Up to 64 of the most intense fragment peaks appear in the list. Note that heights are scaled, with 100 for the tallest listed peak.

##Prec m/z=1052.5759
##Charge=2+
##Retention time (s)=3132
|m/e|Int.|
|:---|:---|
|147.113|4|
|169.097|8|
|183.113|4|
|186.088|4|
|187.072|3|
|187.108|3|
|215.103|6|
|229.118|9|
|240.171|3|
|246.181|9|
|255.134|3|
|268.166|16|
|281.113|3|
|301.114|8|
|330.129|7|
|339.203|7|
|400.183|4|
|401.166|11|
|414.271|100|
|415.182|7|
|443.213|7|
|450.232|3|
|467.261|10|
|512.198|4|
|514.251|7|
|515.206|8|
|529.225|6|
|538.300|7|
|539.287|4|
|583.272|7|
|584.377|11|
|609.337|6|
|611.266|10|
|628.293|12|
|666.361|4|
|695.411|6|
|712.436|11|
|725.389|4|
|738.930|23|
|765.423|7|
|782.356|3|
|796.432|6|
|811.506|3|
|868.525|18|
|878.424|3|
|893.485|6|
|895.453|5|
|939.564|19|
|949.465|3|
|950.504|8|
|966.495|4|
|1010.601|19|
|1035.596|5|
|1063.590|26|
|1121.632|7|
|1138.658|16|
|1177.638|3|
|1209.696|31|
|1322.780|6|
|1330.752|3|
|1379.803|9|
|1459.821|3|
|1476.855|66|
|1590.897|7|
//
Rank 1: IDVDANPGLAQAAGVQGIPAVK (99%)
Formula: C92H154N26O30
Precursor mass error: +2.3 ppm
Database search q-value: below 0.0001
Source protein: Thioredoxin (FRAAL5903, Q0RDE1)
Organism: Frankia alni
Peak identities:
  147.113 y1+
  169.097 PA internal
  186.088 AN internal
  187.072 DA internal
  187.108 DV-CO internal
  215.103 DV internal
  229.118 b2+
  246.181 y2+
  268.166 PGL internal
  301.114 DAN internal
  330.129 DVD internal
  339.203 PGLA internal
  400.183 VDAN internal
  401.166 DVDA internal
  414.271 y4+
  443.213 b4+
  467.261 PGLAQ internal
  514.251 b5+
  538.300 PGLAQA internal
  584.377 y6+
  611.266 b6-NH3+
  628.293 b6+
  695.411 y7-NH3+
  712.436 y7+
  738.930 y16++
  811.506 y8+
  868.525 y9+
  878.424 b9-NH3+
  895.453 b9+
  939.564 y10+
  949.465 b10-NH3+
  966.495 b10+
  1010.601 y11+
  1121.632 y12-NH3+
  1138.658 y12+
  1209.696 y13+
  1322.780 y14+
  1379.803 y15+
  1459.821 y16-NH3+
  1476.855 y16+
  1590.897 y17+

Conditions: The sample was taken from Frankia alni ACN14a. Recorded for this sample: strain: ACN14a. Digestion was done with trypsin. Instrument = Q Exactive.